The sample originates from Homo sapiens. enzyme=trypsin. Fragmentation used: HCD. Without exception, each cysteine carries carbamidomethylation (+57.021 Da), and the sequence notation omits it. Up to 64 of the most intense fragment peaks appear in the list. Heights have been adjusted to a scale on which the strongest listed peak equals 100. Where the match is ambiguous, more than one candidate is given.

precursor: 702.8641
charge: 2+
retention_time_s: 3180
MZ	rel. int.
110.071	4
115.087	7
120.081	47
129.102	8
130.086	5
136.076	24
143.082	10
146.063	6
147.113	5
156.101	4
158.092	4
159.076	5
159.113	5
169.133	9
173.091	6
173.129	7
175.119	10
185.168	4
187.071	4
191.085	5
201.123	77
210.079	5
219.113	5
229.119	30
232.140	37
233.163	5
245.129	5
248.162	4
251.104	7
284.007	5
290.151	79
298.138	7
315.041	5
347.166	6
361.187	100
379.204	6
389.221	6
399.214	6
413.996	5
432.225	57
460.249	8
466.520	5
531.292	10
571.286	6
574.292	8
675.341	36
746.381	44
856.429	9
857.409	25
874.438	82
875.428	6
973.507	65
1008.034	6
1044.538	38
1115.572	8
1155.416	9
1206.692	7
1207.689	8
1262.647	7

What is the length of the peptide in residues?
13 residues in total.

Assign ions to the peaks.
175.12 = y_1+, 232.14 = y_2+, 347.17 = y_3+, 460.25 = y_4+, 574.29 = y_5+, 675.34 = y_6+, 746.38 = y_7+, 874.44 = y_8+, 973.51 = y_9+, 1044.54 = y_10+, 1115.57 = y_11+, 1262.65 = y_12+, 143.08 = b_1+, 290.15 = b_2+, 361.19 = b_3+, 432.23 = b_4+, 531.29 = b_5+, 158.09 = y_1-NH3+, 856.43 = y_8-H2O+, 857.41 = y_8-NH3+, 115.09 = a_1+, 173.09 = int AT, 201.12 = int LD-CO, 219.11 = int FA, 229.12 = int LD, 389.22 = int FAAV, 120.08 = immonium F

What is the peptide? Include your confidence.
#1 (carb)-VFAAVQATNLDGR: very high